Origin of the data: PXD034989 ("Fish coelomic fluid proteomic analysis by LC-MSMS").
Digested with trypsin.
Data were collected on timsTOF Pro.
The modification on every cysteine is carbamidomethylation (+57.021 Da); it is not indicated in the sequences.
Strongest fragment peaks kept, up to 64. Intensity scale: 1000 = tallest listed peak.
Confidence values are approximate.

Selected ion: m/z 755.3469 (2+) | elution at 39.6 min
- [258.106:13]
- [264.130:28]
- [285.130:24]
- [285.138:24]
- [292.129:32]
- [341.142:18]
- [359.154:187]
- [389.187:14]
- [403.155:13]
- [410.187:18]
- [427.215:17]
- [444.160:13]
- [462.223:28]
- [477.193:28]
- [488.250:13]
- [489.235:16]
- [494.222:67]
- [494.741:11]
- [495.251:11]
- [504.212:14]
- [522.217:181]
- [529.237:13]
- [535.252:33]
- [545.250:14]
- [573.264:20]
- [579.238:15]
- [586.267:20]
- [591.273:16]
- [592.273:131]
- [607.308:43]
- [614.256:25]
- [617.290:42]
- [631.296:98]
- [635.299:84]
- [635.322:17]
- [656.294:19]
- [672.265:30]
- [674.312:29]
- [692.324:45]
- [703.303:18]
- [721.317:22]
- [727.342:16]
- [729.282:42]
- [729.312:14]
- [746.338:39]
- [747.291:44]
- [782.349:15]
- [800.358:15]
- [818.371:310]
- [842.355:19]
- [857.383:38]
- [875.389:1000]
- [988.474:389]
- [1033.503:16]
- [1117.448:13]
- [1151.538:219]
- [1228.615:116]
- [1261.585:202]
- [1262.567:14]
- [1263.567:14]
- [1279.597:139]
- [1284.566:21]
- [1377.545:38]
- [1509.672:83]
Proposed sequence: TEQYLGPEGCLDK (prob. 99%)
PTMs: only the fixed ones; Chemical formula: C64H100N16O24S; Share of listed intensity explained: 81%; Backbone bonds with an ion: 8 of 12; Precursor neutral mass: 1508.679 Da; Order not fixed by the main ion series: T1-E2, C10-K13
Interpreted peaks:
875.389 → y8
988.474 → y9
818.371 → y7
1151.538 → y10
1261.585 → y11-H2O
359.154 → b3
522.217 → b4
1279.597 → y11
592.273 → y5
631.296 → y11-H2O(2+)
635.299 → b5
494.222 → a4
692.324 → b6
607.308 → a5
617.290 → b5-H2O
746.338 → prec-H2O(2+)
857.383 → y8-H2O
535.252 → y4
292.129 → internal-QY
672.265 → internal-PEGCLD
674.312 → b6-H2O
721.317 → y6
703.303 → y6-H2O
341.142 → b3-H2O
800.358 → y7-H2O
1262.567 → y11-NH3
1263.567 → y11-NH3+i
504.212 → b4-H2O
258.106 → internal-EQ
1117.448 → b10-H2O
494.741 → y9(2+)